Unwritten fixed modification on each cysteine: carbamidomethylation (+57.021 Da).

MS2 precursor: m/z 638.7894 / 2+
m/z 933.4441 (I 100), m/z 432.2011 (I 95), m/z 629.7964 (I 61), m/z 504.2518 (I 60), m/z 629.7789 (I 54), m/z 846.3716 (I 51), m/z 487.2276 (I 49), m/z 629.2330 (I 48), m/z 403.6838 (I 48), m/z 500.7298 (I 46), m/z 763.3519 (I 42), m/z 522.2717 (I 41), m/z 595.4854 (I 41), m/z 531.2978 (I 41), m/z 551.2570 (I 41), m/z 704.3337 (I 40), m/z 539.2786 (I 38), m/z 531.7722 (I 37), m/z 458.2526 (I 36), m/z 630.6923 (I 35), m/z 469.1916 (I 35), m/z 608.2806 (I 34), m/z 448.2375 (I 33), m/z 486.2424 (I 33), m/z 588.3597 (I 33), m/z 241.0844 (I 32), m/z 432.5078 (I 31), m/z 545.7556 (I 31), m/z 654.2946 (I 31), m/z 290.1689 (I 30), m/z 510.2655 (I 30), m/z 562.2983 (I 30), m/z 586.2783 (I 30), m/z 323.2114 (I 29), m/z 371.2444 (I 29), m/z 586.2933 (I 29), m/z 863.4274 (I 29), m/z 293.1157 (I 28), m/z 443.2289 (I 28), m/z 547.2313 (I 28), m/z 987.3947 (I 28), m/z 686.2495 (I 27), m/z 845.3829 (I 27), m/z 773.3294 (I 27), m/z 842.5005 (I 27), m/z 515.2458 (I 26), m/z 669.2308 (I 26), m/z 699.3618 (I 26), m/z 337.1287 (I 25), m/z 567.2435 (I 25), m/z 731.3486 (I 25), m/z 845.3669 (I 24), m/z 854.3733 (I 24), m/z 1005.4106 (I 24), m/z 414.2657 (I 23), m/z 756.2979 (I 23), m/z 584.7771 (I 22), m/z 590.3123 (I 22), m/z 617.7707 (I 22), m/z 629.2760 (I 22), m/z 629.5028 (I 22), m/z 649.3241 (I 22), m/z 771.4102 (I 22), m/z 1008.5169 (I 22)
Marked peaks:
432.2011: y3
486.2424: b4-18
487.2276: b4-17
500.7298: y8(2+)
504.2518: b4
547.2313: y4
629.7789: prec-18(2+)
756.2979: y6-17
773.3294: y6
845.3829: b7
987.3947: b8-18
1005.4106: b8
Rank 1: EFARPEDCPR
Estimated confidence: 98%
Mods: only the fixed ones
Theoretical neutral mass: 1275.5666 Da
Cleavages seen: 5 of 9
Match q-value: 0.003
Source protein: Protein PRRC2B (PRRC2B, Q5JSZ5)
Residues: 1114-1123
Organism: Homo sapiens

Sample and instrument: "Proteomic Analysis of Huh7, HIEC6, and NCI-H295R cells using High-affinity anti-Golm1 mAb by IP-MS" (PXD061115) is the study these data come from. The sample was sourced from Homo sapiens. Experimental condition: strain: NCI-H295R; treatment: control IgG pull-down; extract: immunoprecipitation. The sample was digested using trypsin. Source instrument: Bruker Daltonics timsTOF series.